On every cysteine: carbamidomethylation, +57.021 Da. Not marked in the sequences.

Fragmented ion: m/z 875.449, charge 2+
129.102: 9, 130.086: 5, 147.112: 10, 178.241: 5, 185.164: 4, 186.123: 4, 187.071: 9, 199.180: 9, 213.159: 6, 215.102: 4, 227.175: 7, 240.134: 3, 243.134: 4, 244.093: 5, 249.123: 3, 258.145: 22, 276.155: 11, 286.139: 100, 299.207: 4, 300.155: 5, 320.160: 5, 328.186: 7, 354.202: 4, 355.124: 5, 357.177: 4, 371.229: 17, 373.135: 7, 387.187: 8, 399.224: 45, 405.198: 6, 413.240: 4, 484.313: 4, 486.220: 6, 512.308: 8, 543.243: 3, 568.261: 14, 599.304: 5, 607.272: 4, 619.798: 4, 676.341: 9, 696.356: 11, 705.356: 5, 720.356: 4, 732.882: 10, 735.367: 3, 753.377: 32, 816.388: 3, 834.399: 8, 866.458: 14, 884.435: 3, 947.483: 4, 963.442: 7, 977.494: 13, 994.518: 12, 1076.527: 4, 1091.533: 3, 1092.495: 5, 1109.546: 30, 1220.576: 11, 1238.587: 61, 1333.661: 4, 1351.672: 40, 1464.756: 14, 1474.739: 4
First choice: ADVLIEDQLGKYEEK
Reliability: near certain
Also possible: -
PTMs: none | Calculated monoisotopic mass: 1748.8832 Da | Matched intensity: 88% | Bonds covered: 13 of 14 | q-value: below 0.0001 | Protein's organism: Prevotella intermedia | Order taken from the database: A1-D2
Peak annotations:
286.139 b3
1238.587 y10
399.224 b4
1351.672 y11
753.377 y6
1109.546 y9
258.145 a3
371.229 a4
866.458 y7
568.261 y4
1464.756 y12
977.494 y8-NH3
994.518 y8
1220.576 y10-H2O
276.155 y2
696.356 y5
732.882 y12^2
147.112 y1
676.341 y11^2
199.180 LI-CO internal
129.102 y1-H2O
187.071 b2
512.308 b5
387.187 y3-H2O
373.135 EDQ internal
328.186 DVL internal
227.175 LI internal
405.198 y3
486.220 IEDQ internal
213.159 VL internal
130.086 y1-NH3
355.124 EDQ-H2O internal
244.093 DQ internal
185.164 VL-CO internal
619.798 y10^2
243.134 IE internal
186.123 GK internal
484.313 a5
1474.739 b13
299.207 LGK internal
1333.661 y11-H2O
357.177 DQL internal
215.102 DV internal
884.435 b8
1091.533 y9-H2O
735.367 y6-H2O

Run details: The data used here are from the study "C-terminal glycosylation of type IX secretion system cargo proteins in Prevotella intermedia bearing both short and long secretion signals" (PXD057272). Origin (species): Prevotella intermedia ATCC 25611 = DSM 20706. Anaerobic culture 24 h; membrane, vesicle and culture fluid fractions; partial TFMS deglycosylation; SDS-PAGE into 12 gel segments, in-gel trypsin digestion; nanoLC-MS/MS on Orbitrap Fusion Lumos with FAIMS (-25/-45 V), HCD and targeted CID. Recorded for this sample: strain: ATCC 25611; medium: brain-heart infusion and tryptic soy broth with hemin, vitamin K and cysteine; time: 24 h growth. Peptides were generated by digestion with trypsin. For these measurements the instrument was Orbitrap Fusion Lumos.